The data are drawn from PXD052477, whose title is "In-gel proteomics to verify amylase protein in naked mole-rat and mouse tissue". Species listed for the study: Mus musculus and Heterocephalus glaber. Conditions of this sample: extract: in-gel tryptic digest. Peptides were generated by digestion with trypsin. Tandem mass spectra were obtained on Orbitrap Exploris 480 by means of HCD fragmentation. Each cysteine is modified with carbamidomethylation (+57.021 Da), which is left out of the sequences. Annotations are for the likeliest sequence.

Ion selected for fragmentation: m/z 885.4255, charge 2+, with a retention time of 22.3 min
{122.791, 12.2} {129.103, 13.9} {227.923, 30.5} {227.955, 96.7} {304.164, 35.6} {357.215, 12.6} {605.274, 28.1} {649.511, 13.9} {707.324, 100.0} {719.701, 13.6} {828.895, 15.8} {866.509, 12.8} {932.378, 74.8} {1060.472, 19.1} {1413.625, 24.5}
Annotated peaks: 304.164 y2+, 357.215 b3+, 605.274 y4+, 707.324 y12++, 828.895 y14++, 932.378 y7+, 1060.472 y8+, 1413.625 y12+
Top candidate: IKDPNAAKPDDWDER, 90%
PTMs: none | Intensity explained: 62% | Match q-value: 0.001 | Neutral mass: 1768.836 Da